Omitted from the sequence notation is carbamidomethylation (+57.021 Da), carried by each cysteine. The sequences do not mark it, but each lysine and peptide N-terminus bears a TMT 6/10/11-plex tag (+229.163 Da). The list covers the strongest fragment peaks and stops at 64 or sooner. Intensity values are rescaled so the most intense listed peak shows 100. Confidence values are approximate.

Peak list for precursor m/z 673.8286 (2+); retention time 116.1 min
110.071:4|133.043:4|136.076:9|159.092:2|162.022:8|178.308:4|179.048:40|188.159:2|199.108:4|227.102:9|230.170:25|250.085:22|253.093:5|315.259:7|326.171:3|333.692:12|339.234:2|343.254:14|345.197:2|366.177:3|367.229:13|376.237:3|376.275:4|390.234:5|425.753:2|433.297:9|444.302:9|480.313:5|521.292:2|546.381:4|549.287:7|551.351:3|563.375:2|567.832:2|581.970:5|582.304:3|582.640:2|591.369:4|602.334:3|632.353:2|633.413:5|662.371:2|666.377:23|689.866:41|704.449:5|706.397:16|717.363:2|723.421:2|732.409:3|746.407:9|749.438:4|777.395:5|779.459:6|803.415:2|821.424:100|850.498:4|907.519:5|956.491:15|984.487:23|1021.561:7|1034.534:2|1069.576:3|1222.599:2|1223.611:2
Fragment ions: 179.048 [y_1 +C] | 250.085 [y_2 +A] | 343.254 [b_1 +I] | 444.302 [b_2 +T] | 591.369 [b_3 +F] | 706.397 [b_4 +D] | 821.424 [b_5 +D] | 984.487 [b_6 +Y] | 803.415 [b_5-H2O] | 315.259 [a_1] | 563.375 [a_3] | 956.491 [a_6] | 133.043 [imm. C(cam)] | 136.076 [imm. Y] | 230.170 [whole tag]
ID: ITFDDYIAC
Est. probability: 99%
Modified residues: only the fixed ones; Elemental formula: C58[13C]4H92N11[15N]O19S; Monoisotopic mass: 1345.6427 Da; Matched intensity: 52%; Bond coverage: 8 of 8; Taxon: Mus musculus; Termini: one end was not made by the enzyme

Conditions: Sample source (organism): Mus musculus. The protease used was trypsin. Instrument and fragmentation method: Orbitrap Fusion Lumos, HCD.